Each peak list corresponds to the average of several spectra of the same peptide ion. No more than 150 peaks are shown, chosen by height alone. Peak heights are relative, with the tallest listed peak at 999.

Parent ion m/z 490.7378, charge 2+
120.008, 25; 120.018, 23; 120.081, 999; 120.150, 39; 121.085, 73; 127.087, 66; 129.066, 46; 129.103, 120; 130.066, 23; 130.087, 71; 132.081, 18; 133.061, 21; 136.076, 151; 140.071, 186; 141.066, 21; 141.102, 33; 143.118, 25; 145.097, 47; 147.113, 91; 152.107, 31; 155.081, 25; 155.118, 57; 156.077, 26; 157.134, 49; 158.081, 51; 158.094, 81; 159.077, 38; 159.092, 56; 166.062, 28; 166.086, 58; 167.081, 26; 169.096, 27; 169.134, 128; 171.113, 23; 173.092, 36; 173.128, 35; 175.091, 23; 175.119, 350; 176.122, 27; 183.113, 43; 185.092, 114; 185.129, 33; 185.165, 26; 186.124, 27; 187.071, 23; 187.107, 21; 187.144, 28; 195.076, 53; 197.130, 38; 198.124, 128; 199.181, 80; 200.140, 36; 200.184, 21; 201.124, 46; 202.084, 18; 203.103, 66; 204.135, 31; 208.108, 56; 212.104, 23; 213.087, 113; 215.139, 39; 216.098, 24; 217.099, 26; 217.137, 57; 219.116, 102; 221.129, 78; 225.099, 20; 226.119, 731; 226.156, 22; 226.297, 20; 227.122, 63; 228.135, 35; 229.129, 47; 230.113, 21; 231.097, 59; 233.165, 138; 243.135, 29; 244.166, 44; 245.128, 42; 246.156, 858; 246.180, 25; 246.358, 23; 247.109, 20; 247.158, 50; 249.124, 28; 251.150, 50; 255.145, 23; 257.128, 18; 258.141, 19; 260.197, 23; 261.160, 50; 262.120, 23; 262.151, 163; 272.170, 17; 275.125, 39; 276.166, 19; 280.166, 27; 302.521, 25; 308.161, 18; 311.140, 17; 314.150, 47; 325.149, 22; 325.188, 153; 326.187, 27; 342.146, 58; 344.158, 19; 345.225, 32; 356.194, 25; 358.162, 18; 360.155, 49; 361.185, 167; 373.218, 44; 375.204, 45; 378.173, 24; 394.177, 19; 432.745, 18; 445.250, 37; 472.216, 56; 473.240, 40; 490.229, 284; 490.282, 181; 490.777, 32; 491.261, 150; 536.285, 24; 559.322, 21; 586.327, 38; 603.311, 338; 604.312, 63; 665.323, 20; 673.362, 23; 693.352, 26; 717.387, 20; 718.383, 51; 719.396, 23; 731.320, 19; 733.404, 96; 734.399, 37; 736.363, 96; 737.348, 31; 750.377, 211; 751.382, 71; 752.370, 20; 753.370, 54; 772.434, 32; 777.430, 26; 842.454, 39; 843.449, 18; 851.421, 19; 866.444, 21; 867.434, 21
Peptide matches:
1) ETFLEDAR - 99%
Formula: C42H65N11O16; Source protein: Purine nucleoside phosphorylase DeoD-type (deoD, P0ABP8); Species: Escherichia coli
Annotation: immonium F at 120.081, immonium F isotope at 121.085, y1-NH3 at 158.094, int DA-CO at 159.077, y1 at 175.119, y1 isotope at 176.122, int DA at 187.071, a2 at 203.103, b2-H2O at 213.087, int LE-CO at 215.139, int TF-CO at 221.129, y2-NH3 at 229.129, b2 at 231.097, int FL-CO at 233.165, int LE at 243.135, y2 at 246.156, int TF at 249.124, int FL at 261.160, y3-NH3 at 344.158, int LED at 358.162, b3-H2O at 360.155, y3 at 361.185, b3 at 378.173, y4-H2O at 472.216, b4-H2O at 473.240, y5 at 603.311, y5 isotope at 604.312, y6 at 750.377, y6 isotope at 751.382, y7 at 851.421

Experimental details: This sample is of Escherichia coli origin. MS/MS fragmentation: HCD.